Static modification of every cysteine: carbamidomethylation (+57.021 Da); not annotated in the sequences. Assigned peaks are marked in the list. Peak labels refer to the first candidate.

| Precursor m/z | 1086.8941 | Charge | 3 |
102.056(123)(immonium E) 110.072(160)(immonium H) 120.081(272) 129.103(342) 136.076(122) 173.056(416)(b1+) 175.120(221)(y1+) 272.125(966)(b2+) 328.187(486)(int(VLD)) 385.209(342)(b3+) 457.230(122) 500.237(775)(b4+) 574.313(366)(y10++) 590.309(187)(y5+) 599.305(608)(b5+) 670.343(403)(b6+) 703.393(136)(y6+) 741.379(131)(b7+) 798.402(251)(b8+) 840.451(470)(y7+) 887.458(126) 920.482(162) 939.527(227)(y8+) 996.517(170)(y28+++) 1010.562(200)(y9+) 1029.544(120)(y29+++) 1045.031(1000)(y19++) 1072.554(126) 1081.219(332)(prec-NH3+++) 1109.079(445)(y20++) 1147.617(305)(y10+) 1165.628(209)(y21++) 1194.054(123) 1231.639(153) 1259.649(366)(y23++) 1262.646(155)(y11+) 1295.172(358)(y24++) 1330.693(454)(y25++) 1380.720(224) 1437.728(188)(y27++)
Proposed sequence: [Carbamyl]-EVLDVAAGMIKPGVTTEEIDHAVHLACIAR (confident, 99%)
Modified residues: carbamylation on the N-terminus | Molecular formula: C140H232N40O45S2 | Calculated mass: 3257.6537 Da | Intensity explained: 86% | Precursor neutral mass: 3257.660 Da | Order not shown by the fragments: P12-I19, A26-A29

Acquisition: This sample is of Homo sapiens origin. The sample: material: bladder tissue; method: LC-MS/MS, Q Exactive HF. Proteins were proteolysed with trypsin. MS2 fragmentation method: HCD.